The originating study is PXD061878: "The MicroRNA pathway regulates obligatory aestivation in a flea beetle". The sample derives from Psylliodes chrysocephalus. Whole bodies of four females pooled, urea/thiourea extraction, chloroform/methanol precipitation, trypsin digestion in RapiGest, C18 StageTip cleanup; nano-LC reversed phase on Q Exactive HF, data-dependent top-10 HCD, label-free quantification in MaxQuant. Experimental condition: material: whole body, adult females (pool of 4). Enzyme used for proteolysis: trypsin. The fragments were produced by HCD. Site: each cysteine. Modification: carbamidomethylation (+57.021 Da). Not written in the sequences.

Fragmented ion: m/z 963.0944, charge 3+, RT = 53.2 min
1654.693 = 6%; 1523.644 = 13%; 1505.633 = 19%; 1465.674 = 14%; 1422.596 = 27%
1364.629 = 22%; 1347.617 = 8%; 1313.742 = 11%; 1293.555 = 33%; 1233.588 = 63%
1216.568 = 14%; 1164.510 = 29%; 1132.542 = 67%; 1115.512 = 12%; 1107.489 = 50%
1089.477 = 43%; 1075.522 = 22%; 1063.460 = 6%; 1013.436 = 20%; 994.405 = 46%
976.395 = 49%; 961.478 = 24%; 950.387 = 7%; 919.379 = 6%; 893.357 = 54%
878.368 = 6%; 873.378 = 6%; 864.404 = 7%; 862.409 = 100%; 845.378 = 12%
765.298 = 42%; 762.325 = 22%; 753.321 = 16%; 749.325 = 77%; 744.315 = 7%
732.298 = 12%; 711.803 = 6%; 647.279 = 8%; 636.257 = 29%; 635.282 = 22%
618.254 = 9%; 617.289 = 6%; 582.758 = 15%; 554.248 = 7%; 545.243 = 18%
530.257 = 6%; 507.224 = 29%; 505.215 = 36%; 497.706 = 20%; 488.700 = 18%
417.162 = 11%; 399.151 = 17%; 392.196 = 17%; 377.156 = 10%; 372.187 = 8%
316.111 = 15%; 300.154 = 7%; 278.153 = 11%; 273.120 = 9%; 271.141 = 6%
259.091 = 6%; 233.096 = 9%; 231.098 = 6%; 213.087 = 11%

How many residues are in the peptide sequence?
Its length is 25 residues.

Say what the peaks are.
278.153 -> y(2), 392.196 -> y(3), 507.224 -> y(4), 635.282 -> y(5), 749.325 -> y(6), 862.409 -> y(7), 961.478 -> y(8), 1075.522 -> y(9), 1132.542 -> y(10), 1233.588 -> y(11), 1364.629 -> y(12), 1465.674 -> y(13), 377.156 -> b(3), 505.215 -> b(4), 636.257 -> b(5), 765.298 -> b(6), 893.357 -> b(7), 994.405 -> b(8), 497.706 -> b(8)++, 1107.489 -> b(9), 554.248 -> b(9)++, 1164.510 -> b(10), 582.758 -> b(10)++, 1293.555 -> b(11), 647.279 -> b(11)++, 1422.596 -> b(12), 711.803 -> b(12)++, 1523.644 -> b(13), 762.325 -> b(13)++, 1654.693 -> b(14), 878.368 -> b(15)++, 1013.436 -> b(18)++, 732.298 -> y(6)-NH3, 845.378 -> y(7)-NH3, 1115.512 -> y(10)-NH3, 1216.568 -> y(11)-NH3, 976.395 -> b(8)-H2O, 488.700 -> b(8)-H2O++, 1089.477 -> b(9)-H2O, 545.243 -> b(9)-H2O++, 1505.633 -> b(13)-H2O, 753.321 -> b(13)-H2O++, 213.087 -> internal ET-H2O, 231.098 -> internal ET, 233.096 -> internal TM, 259.091 -> internal EE, 271.141 -> internal GNV, 273.120 -> internal TGN, 300.154 -> internal LGE, 316.111 -> internal GEE, 372.187 -> internal TGNV, 417.162 -> internal GEET

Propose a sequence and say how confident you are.
(pyro)-QQHQMEQTLGEETMTGNVLNQDNMK
ID confidence: very high
Alternatives: none found

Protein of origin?
Uncharacterized protein (PSYICH_LOCUS1754, A0A9P0CJC7), residues 249 to 273.

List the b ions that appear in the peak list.
b3, b4, b5, b6, b7, b8, b9, b10, b11, b12, b13, b14, b15 and b18.

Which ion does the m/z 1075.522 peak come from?
Ion y(9) is the peak at m/z 1075.522: the last 9 residues (NVLNQDNMK), charge 1+.

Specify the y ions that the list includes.
y2, y3, y4, y5, y6, y7, y8, y9, y10, y11, y12 and y13.